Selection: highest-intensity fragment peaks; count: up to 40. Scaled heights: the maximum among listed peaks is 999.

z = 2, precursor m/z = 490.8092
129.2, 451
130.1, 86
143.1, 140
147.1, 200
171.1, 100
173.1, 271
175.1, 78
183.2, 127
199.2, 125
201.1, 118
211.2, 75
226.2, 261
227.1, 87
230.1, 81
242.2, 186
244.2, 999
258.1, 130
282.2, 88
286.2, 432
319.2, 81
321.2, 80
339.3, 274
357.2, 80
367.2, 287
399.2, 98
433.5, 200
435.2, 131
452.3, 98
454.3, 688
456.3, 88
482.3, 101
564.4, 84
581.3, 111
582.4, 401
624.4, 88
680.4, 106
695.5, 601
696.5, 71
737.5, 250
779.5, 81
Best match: DGILKPLPK (very strong, 99%)
Monoisotopic mass: 979.6066 Da; Share of listed intensity explained: 68%; Bond coverage: 8 of 8; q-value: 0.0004; Source protein: Alanine--tRNA ligase, cytoplasmic (AARS1, P49588); Location: 227-235; Measured neutral mass: 979.604 Da
Fragment ions:
- y2, 244.2
- y4, 454.3
- y6, 695.5
- y1-H2O, 129.2
- b3, 286.2
- y5, 582.4
- y3-H2O, 339.3
- b2, 173.1
- y2-H2O, 226.2
- b7, 737.5
- y8 2+, 433.5
- y1, 147.1
- a3, 258.1
- b4, 399.2
- b6, 624.4
- y3, 357.2
- y6 isotope, 696.5

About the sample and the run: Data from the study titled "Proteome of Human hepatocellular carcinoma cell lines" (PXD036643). Species sampled: Homo sapiens. The peptides come from proteins digested with trypsin. Recorded with HCD fragmentation (instrument: Q Exactive HF). Fragment tolerance: 0.5 m/z.